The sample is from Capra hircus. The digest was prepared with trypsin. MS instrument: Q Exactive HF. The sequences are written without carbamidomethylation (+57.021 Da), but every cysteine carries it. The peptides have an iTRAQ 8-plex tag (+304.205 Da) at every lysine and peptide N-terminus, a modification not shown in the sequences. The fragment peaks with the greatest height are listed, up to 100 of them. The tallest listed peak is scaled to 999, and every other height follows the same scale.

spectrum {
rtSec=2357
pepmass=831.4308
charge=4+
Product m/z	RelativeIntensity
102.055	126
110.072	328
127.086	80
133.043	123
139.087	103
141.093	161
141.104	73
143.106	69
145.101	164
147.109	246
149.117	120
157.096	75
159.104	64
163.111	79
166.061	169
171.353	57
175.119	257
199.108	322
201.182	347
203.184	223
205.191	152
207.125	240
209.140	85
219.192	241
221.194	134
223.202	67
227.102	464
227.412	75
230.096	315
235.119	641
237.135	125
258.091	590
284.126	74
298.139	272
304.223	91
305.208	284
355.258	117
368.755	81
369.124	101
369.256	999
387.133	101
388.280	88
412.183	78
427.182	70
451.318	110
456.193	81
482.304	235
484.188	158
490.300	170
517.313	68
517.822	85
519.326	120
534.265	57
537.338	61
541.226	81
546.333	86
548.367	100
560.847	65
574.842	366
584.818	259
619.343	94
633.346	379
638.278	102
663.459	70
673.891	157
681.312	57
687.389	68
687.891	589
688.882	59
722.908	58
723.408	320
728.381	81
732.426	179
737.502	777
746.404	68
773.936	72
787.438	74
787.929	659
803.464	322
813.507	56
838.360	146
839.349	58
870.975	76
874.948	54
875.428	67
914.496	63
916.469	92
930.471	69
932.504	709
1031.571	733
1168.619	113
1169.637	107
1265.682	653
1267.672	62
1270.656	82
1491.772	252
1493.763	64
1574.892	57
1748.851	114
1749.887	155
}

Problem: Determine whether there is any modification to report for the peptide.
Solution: None.

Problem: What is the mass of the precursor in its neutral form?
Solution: Applying (m/z − 1.00728) × 4 yields 3321.694 Da.

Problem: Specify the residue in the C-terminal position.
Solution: That is arginine (R).

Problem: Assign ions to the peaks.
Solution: 102.055: imm E, 110.072: imm H, 133.043: imm C(cam), 175.119: y1, 199.108: int(PE-CO), 207.125: int(PH-CO), 227.102: int(PE), 230.096: int(PC-CO), 235.119: int(PH), 237.135: y4-NH3 2+, 258.091: int(PC), 284.126: int(GPE), 298.139: int(PEA), 369.124: int(EPC-H2O), 369.256: b1 2+, 387.133: int(EPC), 412.183: int(PEAGG), 427.182: int(PEAE), 482.304: b3 2+, 484.188: int(EPCP), 490.300: y4, 517.822: b4 2+, 534.265: int(PHVEA), 537.338: b5-H2O 2+, 546.333: b5 2+, 574.842: b6 2+, 584.818: y10 2+, 619.343: y5, 633.346: y11 2+, 687.891: b8 2+, 723.408: b9 2+, 732.426: y6, 737.502: b1, 746.404: y13 2+, 787.929: b10 2+, 803.464: y7, 874.948: y15 2+, 914.496: y8-H2O, 916.469: b12 2+, 932.504: y8, 1031.571: y9, 1168.619: y10, 1265.682: y11, 1491.772: y13, 1574.892: b10, 1748.851: y15

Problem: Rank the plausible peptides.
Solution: KPEAGGPEAEPCPEPHVEALETLTR
Conf.: 99%

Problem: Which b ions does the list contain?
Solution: b1, b3, b4, b5, b6, b8, b9, b10 and b12.

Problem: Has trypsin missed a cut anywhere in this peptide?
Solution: Missed cleavages: none.

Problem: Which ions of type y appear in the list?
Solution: y1, y4, y5, y6, y7, y8, y9, y10, y11, y13 and y15.